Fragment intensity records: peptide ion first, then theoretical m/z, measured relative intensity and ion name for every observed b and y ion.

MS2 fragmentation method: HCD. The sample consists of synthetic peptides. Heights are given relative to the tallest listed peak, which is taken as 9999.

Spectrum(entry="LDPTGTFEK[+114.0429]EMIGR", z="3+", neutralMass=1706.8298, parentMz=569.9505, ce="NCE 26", peakList=[(175.119,200,"y1"),(229.118,2500,"b2"),(232.140,700,"y2"),(345.224,600,"y3"),(424.226,400,"y6++"),(476.265,1000,"y4"),(488.748,300,"y7++"),(562.282,300,"y8++"),(605.308,1200,"y5"),(612.806,100,"y9++"),(641.316,900,"y10++"),(691.840,800,"y11++"),(732.356,400,"b7"),(740.367,9999,"y12++"),(797.880,1100,"y13++"),(847.445,400,"y6"),(976.488,200,"y7"),(1123.556,200,"y8"),(1281.626,100,"y10")])

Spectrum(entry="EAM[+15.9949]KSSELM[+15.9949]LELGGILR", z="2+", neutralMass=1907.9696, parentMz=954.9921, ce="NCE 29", peakList=[(175.119,3000,"y1"),(201.087,600,"b2"),(288.203,1999,"y2"),(348.122,2700,"b3"),(401.287,500,"y3"),(458.309,1400,"y4"),(476.217,900,"b4"),(515.330,5200,"y5"),(563.249,1400,"b5"),(628.414,5400,"y6"),(641.289,400,"b11++"),(650.281,800,"b6"),(757.457,4199,"y7"),(779.324,1400,"b7"),(781.435,4399,"y14++"),(854.952,4799,"y15++"),(870.541,5600,"y8"),(890.471,1999,"y16++"),(892.408,900,"b8"),(1017.576,4199,"y9"),(1039.443,600,"b9"),(1130.660,4399,"y10"),(1152.527,500,"b10"),(1259.703,2300,"y11"),(1281.570,700,"b11"),(1346.735,6298,"y12"),(1394.654,700,"b12"),(1433.767,9999,"y13"),(1451.676,400,"b13"),(1561.862,1999,"y14"),(1621.781,400,"b15"),(1734.865,500,"b16")])

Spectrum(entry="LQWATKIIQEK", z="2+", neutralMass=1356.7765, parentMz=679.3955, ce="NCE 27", peakList=[(147.113,1300,"y1"),(242.150,9999,"b2"),(276.155,1400,"y2"),(404.214,1400,"y3"),(428.229,1899,"b3"),(430.266,200,"y7++"),(499.266,1200,"b4"),(517.298,1500,"y4"),(541.821,200,"b9++"),(558.824,9999,"y9++"),(600.314,600,"b5"),(622.854,2800,"y10++"),(630.382,1800,"y5"),(728.409,300,"b6"),(758.477,1500,"y6"),(841.493,1600,"b7"),(859.525,3701,"y7"),(930.562,4499,"y8"),(954.577,1000,"b8"),(1082.636,700,"b9"),(1116.641,9301,"y9"),(1211.678,500,"b10")])

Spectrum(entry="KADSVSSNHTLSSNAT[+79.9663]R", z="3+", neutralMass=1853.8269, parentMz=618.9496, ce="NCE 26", peakList=[(175.119,2199,"y1"),(200.139,1100,"b2"),(315.166,2199,"b3"),(463.720,4899,"b9++"),(514.244,9999,"b10++"),(570.786,3501,"b11++"),(614.302,2600,"b12++"),(677.791,1700,"y12++"),(715.277,3999,"y6"),(750.358,2600,"b15++"),(770.841,2099,"y14++"),(789.374,3501,"b8"),(828.361,7900,"y7"),(863.873,5297,"y16++"),(929.409,2199,"y8")])

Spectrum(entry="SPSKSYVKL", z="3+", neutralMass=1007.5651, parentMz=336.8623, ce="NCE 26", peakList=[(132.102,2001,"y1"),(185.092,2500,"b2"),(200.613,500,"b4++"),(260.197,5250,"y2"),(359.265,2750,"y3"),(369.231,1000,"y6++"),(400.219,1000,"b4"),(412.747,8754,"y7++"),(439.243,1000,"b8++"),(461.274,9999,"y8++"),(522.329,1250,"y4"),(609.361,4252,"y5"),(737.456,1000,"y6"),(824.488,2001,"y7")])

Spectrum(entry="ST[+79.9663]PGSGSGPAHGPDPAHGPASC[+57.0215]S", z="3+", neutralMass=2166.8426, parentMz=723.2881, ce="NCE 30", peakList=[(106.050,247,"y1"),(266.081,1358,"y2"),(269.053,2592,"b2"),(353.113,617,"y3"),(521.202,1481,"y5"),(548.230,617,"y11++"),(576.741,741,"y12++"),(578.224,2839,"y6"),(645.270,1481,"y13++"),(715.283,1358,"y7"),(729.315,1111,"y15++"),(757.826,1358,"y16++"),(801.342,1358,"y17++"),(829.852,3580,"y18++"),(873.368,3333,"y19++"),(883.373,7654,"y9"),(901.879,5307,"y20++"),(950.406,9999,"y21++"),(1095.452,1605,"y11"),(1152.474,2468,"y12")])

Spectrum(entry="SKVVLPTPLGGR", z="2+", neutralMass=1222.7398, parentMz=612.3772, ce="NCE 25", peakList=[(216.134,2099,"b2"),(315.203,1600,"b3"),(414.271,1600,"b4"),(499.299,300,"y5"),(527.355,4099,"b5"),(568.861,100,"y11++"),(600.346,200,"y6"),(697.399,9999,"y7"),(725.456,100,"b7"),(810.483,2900,"y8"),(909.552,3000,"y9"),(1008.620,2199,"y10")])

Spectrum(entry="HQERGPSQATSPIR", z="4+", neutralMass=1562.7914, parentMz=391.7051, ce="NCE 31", peakList=[(175.119,5497,"y1"),(193.132,3100,"y3++"),(236.648,400,"y4++"),(266.125,1200,"b2"),(288.203,2600,"y2"),(304.649,1100,"b5++"),(331.162,100,"b9+++"),(353.175,900,"b6++"),(364.844,300,"b10+++"),(385.256,9999,"y3"),(396.691,5097,"b7++"),(460.720,9501,"b8++"),(472.288,7299,"y4"),(496.239,3601,"b9++"),(546.763,400,"b10++"),(573.336,2700,"y5"),(590.279,100,"b11++"),(644.373,800,"y6"),(792.375,400,"b7"),(920.433,200,"b8")])

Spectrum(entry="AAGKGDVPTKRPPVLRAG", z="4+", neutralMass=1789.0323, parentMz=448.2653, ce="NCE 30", peakList=[(143.081,1100,"b2"),(250.627,300,"b6++"),(397.916,6201,"y11+++"),(430.938,1500,"y12+++"),(433.272,400,"y8++"),(488.288,600,"y14+++"),(497.319,1200,"y9++"),(500.246,3300,"b6"),(530.986,700,"y15+++"),(541.309,500,"b11++"),(547.843,4699,"y10++"),(549.993,3701,"y16+++"),(573.672,2900,"y17+++"),(596.370,9999,"y11++"),(599.315,1200,"b7"),(645.904,1500,"y12++"),(703.417,600,"y13++"),(709.436,600,"y7"),(731.928,3701,"y14++")])

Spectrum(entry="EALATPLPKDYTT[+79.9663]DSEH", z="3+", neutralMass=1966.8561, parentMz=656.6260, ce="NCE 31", peakList=[(156.077,6601,"y1"),(201.087,5200,"b2"),(285.119,600,"y2"),(314.171,1700,"b3"),(372.151,1999,"y3"),(385.208,900,"b4"),(487.178,1600,"y4"),(636.743,9999,"y10++"),(741.350,900,"b13++"),(741.811,5600,"y12++"),(769.240,500,"y6"),(792.335,1999,"y13++"),(827.853,1400,"y14++"),(884.396,800,"y15++"),(932.303,900,"y7"),(1047.330,1200,"y8"),(1272.478,2500,"y10")])

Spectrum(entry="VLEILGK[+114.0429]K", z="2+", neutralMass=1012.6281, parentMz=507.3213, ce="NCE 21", peakList=[(147.113,300,"y1"),(213.160,5297,"b2"),(342.202,3401,"b3"),(389.251,300,"y2"),(401.245,1300,"y6++"),(446.272,5600,"y3"),(455.286,2500,"b4"),(457.787,1500,"y7++"),(559.356,4699,"y4"),(568.370,1899,"b5"),(625.392,100,"b6"),(672.440,3899,"y5"),(801.483,9999,"y6"),(867.530,400,"b7"),(914.567,1000,"y7")])

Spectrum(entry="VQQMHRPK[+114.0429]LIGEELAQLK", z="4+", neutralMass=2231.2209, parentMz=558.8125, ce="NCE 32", peakList=[(147.113,2800,"y1"),(228.134,3100,"b2"),(230.150,500,"y4++"),(260.197,3300,"y2"),(286.692,1000,"y5++"),(356.193,1100,"b3"),(388.255,1700,"y3"),(459.293,9999,"y4"),(511.277,400,"b12+++"),(560.296,1500,"b8++"),(572.377,5497,"y5"),(616.838,3601,"b9++"),(673.380,3000,"b10++"),(701.419,3501,"y6"),(701.890,2600,"b11++"),(766.412,5297,"b12++"),(780.393,2099,"b6"),(830.462,700,"y7"),(830.933,6000,"b13++"),(873.505,500,"y14++"),(887.483,2099,"y8")])